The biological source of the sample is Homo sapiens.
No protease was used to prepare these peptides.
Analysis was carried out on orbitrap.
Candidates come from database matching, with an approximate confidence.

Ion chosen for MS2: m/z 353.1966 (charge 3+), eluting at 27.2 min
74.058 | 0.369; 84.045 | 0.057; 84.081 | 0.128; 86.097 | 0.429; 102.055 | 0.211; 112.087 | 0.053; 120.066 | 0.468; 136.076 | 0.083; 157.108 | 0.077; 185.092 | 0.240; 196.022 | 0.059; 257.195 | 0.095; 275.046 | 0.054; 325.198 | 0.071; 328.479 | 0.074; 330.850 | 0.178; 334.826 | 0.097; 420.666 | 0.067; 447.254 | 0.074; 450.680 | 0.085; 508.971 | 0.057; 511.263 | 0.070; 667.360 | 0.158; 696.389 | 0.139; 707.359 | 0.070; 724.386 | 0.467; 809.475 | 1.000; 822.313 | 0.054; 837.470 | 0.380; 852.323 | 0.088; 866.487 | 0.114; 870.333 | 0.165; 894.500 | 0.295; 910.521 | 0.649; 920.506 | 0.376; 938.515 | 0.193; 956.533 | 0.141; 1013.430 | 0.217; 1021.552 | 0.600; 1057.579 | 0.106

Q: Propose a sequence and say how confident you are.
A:
1. RPAADRGLTT (very strong)

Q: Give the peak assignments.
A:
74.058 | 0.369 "n/a"; 84.045 | 0.057 "n/a"; 84.081 | 0.128 "n/a"; 86.097 | 0.429 "immonium L/I"; 102.055 | 0.211 "y1-H2O"; 112.087 | 0.053 "immonium R-NH3"; 120.066 | 0.468 "y1"; 136.076 | 0.083 "n/a"; 157.108 | 0.077 "n/a"; 185.092 | 0.240 "n/a"; 196.022 | 0.059 "n/a"; 257.195 | 0.095 "n/a"; 275.046 | 0.054 "n/a"; 325.198 | 0.071 "b3"; 328.479 | 0.074 "n/a"; 330.850 | 0.178 "n/a"; 334.826 | 0.097 "n/a"; 420.666 | 0.067 "n/a"; 447.254 | 0.074 "n/a"; 450.680 | 0.085 "n/a"; 508.971 | 0.057 "n/a"; 511.263 | 0.070 "b5"; 667.360 | 0.158 "b6"; 696.389 | 0.139 "a7"; 707.359 | 0.070 "b7-NH3"; 724.386 | 0.467 "b7"; 809.475 | 1.000 "a8"; 822.313 | 0.054 "n/a"; 837.470 | 0.380 "b8"; 852.323 | 0.088 "n/a"; 866.487 | 0.114 "n/a"; 870.333 | 0.165 "n/a"; 894.500 | 0.295 "n/a"; 910.521 | 0.649 "a9"; 920.506 | 0.376 "b9-H2O"; 938.515 | 0.193 "b9"; 956.533 | 0.141 "n/a"; 1013.430 | 0.217 "n/a"; 1021.552 | 0.600 "n/a"; 1057.579 | 0.106 "prec"

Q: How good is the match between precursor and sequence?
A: With a calculated m/z of 353.1965, the error comes to +0.3 ppm.